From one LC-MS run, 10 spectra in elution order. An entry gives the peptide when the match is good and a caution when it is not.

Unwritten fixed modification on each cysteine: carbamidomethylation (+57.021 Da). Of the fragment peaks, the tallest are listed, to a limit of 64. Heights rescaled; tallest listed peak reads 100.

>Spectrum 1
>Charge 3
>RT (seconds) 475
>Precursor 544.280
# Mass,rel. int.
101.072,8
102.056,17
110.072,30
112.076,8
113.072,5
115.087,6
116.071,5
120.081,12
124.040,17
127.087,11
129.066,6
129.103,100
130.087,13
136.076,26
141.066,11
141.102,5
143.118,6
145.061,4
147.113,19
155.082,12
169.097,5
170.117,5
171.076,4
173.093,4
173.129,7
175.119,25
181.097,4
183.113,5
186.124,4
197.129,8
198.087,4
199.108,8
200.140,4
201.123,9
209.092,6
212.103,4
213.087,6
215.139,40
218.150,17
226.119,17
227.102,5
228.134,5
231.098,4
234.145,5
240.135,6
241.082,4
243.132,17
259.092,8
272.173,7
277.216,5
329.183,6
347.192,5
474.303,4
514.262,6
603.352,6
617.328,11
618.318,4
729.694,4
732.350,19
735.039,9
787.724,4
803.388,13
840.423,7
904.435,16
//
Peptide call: IEELNKTAN[+0.9840]GNVEAK
Chance of being right: 98%
Matched peaks: y1-18 at 129.103, a2 at 215.139, y7 at 732.350, y1 at 147.113, b2 at 243.132, y2 at 218.150, imm. E at 102.056, y9 at 904.435, y1-17 at 130.087, y8 at 803.388, y6 at 617.328, y2-17 at 201.123, y3-18 at 329.183, y3 at 347.192, y2-18 at 200.140

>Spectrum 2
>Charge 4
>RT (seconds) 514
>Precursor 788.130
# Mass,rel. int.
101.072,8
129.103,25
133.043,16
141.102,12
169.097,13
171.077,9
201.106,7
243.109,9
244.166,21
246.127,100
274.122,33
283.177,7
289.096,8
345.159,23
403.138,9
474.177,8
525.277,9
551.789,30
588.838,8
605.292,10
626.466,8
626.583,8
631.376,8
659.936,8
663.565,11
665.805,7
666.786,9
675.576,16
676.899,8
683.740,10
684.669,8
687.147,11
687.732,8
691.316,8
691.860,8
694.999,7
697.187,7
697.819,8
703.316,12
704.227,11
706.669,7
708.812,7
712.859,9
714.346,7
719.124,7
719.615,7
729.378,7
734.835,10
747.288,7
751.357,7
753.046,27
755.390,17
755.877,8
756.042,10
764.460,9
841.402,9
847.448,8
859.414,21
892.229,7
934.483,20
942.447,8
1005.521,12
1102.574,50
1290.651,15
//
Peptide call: CIACQNPGKQNQTTSAVSTPASSETSKAPK isolated at M+1
Chance of being right: 75%
Other candidates: CIACQNPGKQN[+0.9840]QTTSAVSTPASSETSKAPK (5%)
Either deamidation, or the instrument picked a heavier isotope.
Matched peaks (top candidate): a2 at 246.127, y11 at 1102.574, b2 at 274.122, y11(2+) at 551.789, y1-18 at 129.103, b3 at 345.159, y2 at 244.166, y9 at 934.483, a1 at 133.043, y13 at 1290.651, int. PA at 169.097, y10 at 1005.521, int. PA-28 at 141.102, int. PGKQN at 525.277, int. QN at 243.109, int. CQN at 403.138, imm. Q at 101.072, int. ACQN at 474.177, int. CQ at 289.096, y6 at 631.376, y8 at 847.448, int. PGK at 283.177, b6 at 747.288

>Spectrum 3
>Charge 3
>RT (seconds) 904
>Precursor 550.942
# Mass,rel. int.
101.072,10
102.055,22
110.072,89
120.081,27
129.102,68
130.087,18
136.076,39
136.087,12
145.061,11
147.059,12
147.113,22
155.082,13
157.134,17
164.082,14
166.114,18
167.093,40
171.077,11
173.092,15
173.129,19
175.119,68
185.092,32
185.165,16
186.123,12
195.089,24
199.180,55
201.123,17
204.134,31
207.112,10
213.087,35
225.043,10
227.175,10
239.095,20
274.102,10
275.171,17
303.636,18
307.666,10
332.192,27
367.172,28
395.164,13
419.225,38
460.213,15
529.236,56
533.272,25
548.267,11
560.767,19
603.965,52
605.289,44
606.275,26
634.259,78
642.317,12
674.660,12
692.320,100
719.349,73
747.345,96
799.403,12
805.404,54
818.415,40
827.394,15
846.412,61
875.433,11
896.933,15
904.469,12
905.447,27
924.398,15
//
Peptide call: [+42.0106]-SKDTCIVISGESGAGK
Chance of being right: 90%
Matched peaks: y8 at 692.320, y1-18 at 129.102, y9 at 805.404, y7 at 605.289, y5 at 419.225, y2 at 204.134, y4 at 332.192, a1 at 102.055, y1 at 147.113, y1-17 at 130.087, y3 at 275.171, y2-18 at 186.123, y10 at 904.469, y6 at 548.267, int. SGE at 274.102

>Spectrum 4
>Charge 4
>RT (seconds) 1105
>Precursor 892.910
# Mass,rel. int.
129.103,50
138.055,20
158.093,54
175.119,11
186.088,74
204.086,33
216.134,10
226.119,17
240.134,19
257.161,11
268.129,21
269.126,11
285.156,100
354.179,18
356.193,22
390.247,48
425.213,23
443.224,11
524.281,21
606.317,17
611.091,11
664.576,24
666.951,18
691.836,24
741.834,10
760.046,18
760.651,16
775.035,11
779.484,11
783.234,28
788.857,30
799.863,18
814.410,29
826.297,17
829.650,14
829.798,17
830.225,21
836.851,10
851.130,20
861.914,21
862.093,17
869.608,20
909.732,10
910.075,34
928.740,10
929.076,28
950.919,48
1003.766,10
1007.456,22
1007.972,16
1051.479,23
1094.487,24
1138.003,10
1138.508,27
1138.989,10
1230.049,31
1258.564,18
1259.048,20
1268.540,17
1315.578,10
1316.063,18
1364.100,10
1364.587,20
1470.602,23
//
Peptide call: NAVASVQN[+0.9840]GPGGGPSSSSIGSASKSDESSTEETDKSR
Chance of being right: 80%
Other candidates: NAVASVQ[+0.9840]NGPGGGPSSSSIGSASKSDESSTEETDKSR (10%); NAVASVQNGPGGGPSSSSIGSASKSDESSTEETDKSR isolated at M+1 (10%)
Matched peaks (top candidate): b3 at 285.156, b2 at 186.088, a2 at 158.093, y3 at 390.247, y18(2+) at 950.919, y24(2+) at 1230.049, y29(3+) 13C at 929.076, y22(2+) 13C at 1138.508, y21(2+) at 1094.487, b5-18 at 425.213, y13 at 1470.602, b4 at 356.193, y19(2+) at 1007.456, b6-18 at 524.281, b3-17 at 268.129, b28(2+) at 1259.048, b16-17 at 1364.587, y25(2+) at 1258.564, y14(2+) at 799.863, y11 at 1268.540, y5 at 606.317, y1 at 175.119, b5 at 443.224, a3 at 257.161, y29(3+) at 928.740, y28(3+) at 909.732, int. SK at 216.134, y22(2+) at 1138.003, y28(2+) at 1364.100, y27(2+) at 1315.578

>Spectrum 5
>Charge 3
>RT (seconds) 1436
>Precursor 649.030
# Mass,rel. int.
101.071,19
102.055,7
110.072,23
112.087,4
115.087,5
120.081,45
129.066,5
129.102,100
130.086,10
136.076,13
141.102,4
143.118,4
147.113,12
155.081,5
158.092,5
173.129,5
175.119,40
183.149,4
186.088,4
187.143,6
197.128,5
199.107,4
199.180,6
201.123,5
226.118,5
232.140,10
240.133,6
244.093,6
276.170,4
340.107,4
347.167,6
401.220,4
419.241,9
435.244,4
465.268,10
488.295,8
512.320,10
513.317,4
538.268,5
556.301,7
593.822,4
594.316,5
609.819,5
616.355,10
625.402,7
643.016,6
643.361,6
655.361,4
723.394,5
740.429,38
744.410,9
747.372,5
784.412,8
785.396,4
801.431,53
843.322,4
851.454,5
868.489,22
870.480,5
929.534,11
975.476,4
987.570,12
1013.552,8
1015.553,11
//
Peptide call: RILELDQFKGQQGQKR isolated at M+1
Chance of being right: 90%
Matched peaks: y7 at 801.431, imm. F at 120.081, y1 at 175.119, b6 at 740.429, b7 at 868.489, imm. Q at 101.071, b8 at 1015.553, y8 at 929.534, b4 at 512.320, y8(2+) at 465.268, y5 at 616.355, y6 at 744.410, y4 at 488.295, y7-17 at 784.412, b5 at 625.402, imm. E at 102.055, p-17(3+) at 643.016, int. DQ at 244.093, y1-17 at 158.092, y10-17(2+) at 594.316, b7-17 at 851.454, int. FK at 276.170, int. GQ at 186.088, y7(2+) at 401.220, imm. R-17 at 112.087

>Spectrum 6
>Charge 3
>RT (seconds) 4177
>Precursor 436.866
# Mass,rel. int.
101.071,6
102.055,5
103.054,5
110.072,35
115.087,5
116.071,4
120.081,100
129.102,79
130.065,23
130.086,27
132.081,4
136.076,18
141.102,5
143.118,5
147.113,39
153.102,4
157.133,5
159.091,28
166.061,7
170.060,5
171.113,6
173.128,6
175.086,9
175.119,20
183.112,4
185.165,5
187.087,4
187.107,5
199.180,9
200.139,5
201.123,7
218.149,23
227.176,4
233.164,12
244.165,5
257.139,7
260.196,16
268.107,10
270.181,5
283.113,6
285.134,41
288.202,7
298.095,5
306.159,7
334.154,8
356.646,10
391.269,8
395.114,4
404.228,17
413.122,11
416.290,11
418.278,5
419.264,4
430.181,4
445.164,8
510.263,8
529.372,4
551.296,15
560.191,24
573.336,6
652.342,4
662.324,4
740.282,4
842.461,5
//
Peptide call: FHCDPTFWAK
Chance of being right: 99%
Matched peaks: imm. F at 120.081, y1-18 at 129.102, b2 at 285.134, y1 at 147.113, imm. H at 110.072, imm. W at 159.091, y1-17 at 130.086, b4 at 560.191, y2 at 218.149, y3 at 404.228, y4 at 551.296, int. HCD at 413.122, int. FW at 334.154, b3 at 445.164, int. FW-28 at 306.159, a2 at 257.139, y2-17 at 201.123, y2-18 at 200.139, int. HC at 298.095, b6-18 at 740.282, y5 at 652.342

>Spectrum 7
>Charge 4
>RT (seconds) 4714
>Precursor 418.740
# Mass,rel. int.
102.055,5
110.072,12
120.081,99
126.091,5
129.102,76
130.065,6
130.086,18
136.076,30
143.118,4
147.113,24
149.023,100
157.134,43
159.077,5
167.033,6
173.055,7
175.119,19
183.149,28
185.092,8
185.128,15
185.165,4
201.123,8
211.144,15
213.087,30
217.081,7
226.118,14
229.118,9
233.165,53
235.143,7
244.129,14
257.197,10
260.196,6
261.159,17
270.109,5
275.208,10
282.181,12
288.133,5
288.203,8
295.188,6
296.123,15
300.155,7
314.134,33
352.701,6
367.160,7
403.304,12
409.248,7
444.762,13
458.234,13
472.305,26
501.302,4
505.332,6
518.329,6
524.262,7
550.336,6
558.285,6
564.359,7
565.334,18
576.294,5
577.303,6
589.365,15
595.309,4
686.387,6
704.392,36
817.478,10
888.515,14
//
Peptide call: LFPDTPLALDAN[+0.9840]KKK
Chance of being right: 99%
Matched peaks: imm. F at 120.081, y1-18 at 129.102, a2 at 233.165, y6 at 704.392, int. PDT at 314.134, y1 at 147.113, y1-17 at 130.086, b2 at 261.159, int. PDT-18 at 296.123, y5 at 589.365, y8 at 888.515, y8(2+) at 444.762, int. PLA at 282.181, y3 at 403.304, y7 at 817.478, y2-18 at 257.197, y2 at 275.208, y7(2+) at 409.248, int. ALD at 300.155, y5(2+) at 295.188, y6(2+) at 352.701, y4 at 518.329, y6-18 at 686.387, y9(2+) at 501.302, int. PDTPLA at 595.309

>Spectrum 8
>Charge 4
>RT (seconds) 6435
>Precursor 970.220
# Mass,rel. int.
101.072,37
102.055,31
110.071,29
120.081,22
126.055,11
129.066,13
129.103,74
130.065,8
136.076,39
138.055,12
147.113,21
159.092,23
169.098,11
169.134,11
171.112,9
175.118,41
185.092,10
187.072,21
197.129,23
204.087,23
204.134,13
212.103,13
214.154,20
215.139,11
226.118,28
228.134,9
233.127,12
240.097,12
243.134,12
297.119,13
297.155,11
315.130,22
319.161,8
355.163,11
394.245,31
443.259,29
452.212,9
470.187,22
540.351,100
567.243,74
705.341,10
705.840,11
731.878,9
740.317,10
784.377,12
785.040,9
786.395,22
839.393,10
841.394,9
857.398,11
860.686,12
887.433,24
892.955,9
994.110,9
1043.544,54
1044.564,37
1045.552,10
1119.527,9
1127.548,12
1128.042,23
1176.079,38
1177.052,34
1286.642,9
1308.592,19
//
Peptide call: VGANGEVETLEQGELPPQEDPSWQKDPDYQPPAKK isolated at M+1
Chance of being right: 60%
Matched peaks: y5 at 540.351, int. PPQED at 567.243, a2 at 129.103, y9 at 1043.544, imm. Y at 136.076, y20(2+) at 1176.079, imm. Q at 101.072, imm. E at 102.055, int. PPAK at 394.245, imm. W at 159.092, y19(2+) 13C at 1128.042, int. EQG at 315.130, int. PQED at 470.187, y1 at 147.113, int. EQG-18 at 297.119, y19(2+) at 1127.548, y20(3+) at 784.377, int. PQE at 355.163, b9 at 857.398, b9-18 at 839.393, b3 at 228.134, int. PPQE at 452.212, y15(2+) at 892.955

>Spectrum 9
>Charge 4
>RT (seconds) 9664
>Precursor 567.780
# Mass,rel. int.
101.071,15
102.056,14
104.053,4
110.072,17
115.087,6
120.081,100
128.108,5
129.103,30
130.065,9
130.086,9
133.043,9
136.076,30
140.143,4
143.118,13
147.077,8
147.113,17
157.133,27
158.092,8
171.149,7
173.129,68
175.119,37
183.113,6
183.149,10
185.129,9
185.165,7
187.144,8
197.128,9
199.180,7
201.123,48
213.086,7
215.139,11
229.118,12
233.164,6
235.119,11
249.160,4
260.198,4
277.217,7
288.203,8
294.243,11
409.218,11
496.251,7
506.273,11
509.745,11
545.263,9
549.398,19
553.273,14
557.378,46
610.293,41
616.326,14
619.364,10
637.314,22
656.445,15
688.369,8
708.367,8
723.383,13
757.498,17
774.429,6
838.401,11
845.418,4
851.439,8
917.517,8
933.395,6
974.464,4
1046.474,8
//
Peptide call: SIPDGSEKGDFIALDLGGSSFR
Chance of being right: 90%
Matched peaks: imm. F at 120.081, a2 at 173.129, b2 at 201.123, y6 at 610.293, y1 at 175.119, imm. E at 102.056, y5 at 553.273, y7 at 723.383, y8 at 838.401, y3 at 409.218, y1-17 at 158.092, y4 at 496.251, b2-18 at 183.113

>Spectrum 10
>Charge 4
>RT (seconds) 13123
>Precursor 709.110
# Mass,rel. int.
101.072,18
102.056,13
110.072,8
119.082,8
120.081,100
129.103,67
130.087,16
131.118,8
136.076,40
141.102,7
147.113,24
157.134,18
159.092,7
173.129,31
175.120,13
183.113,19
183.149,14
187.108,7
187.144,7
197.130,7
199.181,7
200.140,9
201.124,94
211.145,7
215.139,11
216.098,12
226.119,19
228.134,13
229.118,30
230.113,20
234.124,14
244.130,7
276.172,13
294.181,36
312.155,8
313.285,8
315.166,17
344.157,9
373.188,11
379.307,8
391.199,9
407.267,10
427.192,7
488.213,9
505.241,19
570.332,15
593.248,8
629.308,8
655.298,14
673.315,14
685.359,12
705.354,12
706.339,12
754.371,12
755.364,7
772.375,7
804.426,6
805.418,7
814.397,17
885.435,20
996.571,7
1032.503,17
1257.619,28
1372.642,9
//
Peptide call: DLTQNTVVSINFKDPQFAEDYIFK isolated at M+1
Chance of being right: 90%
Matched peaks: imm. F at 120.081, a2 at 201.124, y1-18 at 129.103, imm. Y at 136.076, y2 at 294.181, b2 at 229.118, y10 at 1257.619, y1 at 147.113, y7 at 885.435, int. TQ at 230.113, int. NFKD at 505.241, int. PQ at 226.119, imm. Q at 101.072, y6 at 814.397, y8 at 1032.503, int. NTV at 315.166, y1-17 at 130.087, y4 at 570.332, b6-18 at 655.298, b6 at 673.315, imm. E at 102.056, int. IN at 228.134, y2-18 at 276.172, y5 at 685.359, b7-18 at 754.371, int. NT at 216.098, int. PQF at 373.188, int. LT at 215.139, y3 at 407.267, int. IN-28 at 200.140, y11 at 1372.642, int. DPQF at 488.213, int. FKD at 391.199, int. TQN at 344.157, b3-18 at 312.155, y10(2+) at 629.308, b7-17 at 755.364, int. VS at 187.108, int. LT-18 at 197.130, int. LT-28 at 187.144, int. KD at 244.130

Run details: The sample under study is from Homo sapiens. Conditions of this sample: material: peripheral blood mononuclear cells; treatment: untreated control; extract: nuclear proteins; method: Q Exactive LC-MS/MS. The peptides result from digestion with trypsin. Precursors were fragmented using HCD.